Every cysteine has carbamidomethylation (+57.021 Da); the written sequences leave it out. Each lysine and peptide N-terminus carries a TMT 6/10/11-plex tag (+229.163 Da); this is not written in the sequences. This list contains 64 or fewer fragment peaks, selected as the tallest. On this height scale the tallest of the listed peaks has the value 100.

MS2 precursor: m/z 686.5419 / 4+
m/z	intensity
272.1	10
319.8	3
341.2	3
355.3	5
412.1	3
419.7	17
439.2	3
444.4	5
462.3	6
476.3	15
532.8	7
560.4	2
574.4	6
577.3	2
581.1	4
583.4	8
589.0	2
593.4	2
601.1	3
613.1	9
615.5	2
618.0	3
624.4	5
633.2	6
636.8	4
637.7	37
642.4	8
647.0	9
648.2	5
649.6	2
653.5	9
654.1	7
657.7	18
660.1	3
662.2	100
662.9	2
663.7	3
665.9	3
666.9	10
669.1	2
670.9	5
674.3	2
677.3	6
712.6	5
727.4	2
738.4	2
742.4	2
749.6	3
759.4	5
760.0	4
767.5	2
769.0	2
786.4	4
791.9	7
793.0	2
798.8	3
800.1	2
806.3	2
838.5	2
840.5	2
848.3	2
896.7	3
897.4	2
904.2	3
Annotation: [(272.1, "y2 +PR"), (439.2, "y3 +S(ph)"), (838.5, "b6"), (419.7, "b6^2"), (476.3, "b7^2 +I"), (341.2, "y3-H3PO4"), (412.1, "y4-H3PO4"), (662.2, "prec-H3PO4^4")]
Leading candidate: VDHGAEIITQS(ph)PSRS(ph)S(ph)VAS(ph)PR, probability 20%; alternatively VDHGAEIITQS(ph)PS(ph)RSS(ph)VAS(ph)PR, probability 15%; alternatively VDHGAEIITQS(ph)PS(ph)RS(ph)SVAS(ph)PR, probability 15%; alternatively VDHGAEIIT(ph)QS(ph)PSRSS(ph)VAS(ph)PR, probability 5%
Localization is not certain.

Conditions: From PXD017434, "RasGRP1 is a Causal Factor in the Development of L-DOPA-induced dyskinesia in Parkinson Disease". The sample comes from Mus musculus. Sample details: material: striatum; treatment: L-DOPA; extract: phosphopeptide enrichment (Fe-NTA). Digestion was done with trypsin. For these measurements the instrument was Orbitrap Fusion and fragmentation was done by CID. The fragment scans are low resolution (about ±0.5 m/z).